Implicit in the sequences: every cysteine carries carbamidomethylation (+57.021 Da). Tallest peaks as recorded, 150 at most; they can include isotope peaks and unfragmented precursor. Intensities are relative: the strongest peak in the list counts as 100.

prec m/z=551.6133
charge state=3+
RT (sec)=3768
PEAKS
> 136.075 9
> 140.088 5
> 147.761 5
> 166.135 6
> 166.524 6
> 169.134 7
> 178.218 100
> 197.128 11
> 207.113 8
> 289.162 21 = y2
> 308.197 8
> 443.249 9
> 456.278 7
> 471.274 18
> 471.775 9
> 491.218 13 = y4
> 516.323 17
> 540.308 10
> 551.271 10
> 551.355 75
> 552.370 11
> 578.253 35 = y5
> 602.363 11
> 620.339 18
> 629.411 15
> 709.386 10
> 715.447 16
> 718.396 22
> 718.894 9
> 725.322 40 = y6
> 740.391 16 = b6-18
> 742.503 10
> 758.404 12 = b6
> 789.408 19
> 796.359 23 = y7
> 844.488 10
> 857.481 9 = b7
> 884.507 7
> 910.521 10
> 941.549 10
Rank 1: TK[+114.0429]DVLSVAFSSDNR
Match probability: 90%
Modified residues: a diglycine remnant of ubiquitin on K2
Share of listed intensity explained: 25%
Bond coverage: 6 of 13
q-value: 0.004
Protein match: Small ribosomal subunit protein RACK1 (RACK1, P63244)
Specificity: one end was not made by the enzyme

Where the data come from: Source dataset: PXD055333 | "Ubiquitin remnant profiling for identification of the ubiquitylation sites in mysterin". Taxonomy: Homo sapiens. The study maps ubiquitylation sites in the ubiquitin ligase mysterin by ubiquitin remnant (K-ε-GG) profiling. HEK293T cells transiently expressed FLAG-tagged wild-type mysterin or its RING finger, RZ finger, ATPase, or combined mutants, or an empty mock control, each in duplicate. Recorded for this sample: strain: HEK293T; material: cells; extract: K-ε-GG ubiquitin remnant peptide enrichment. Proteins were cut into peptides with trypsin. Instrument used: Orbitrap Fusion Lumos. Fragmentation used: HCD.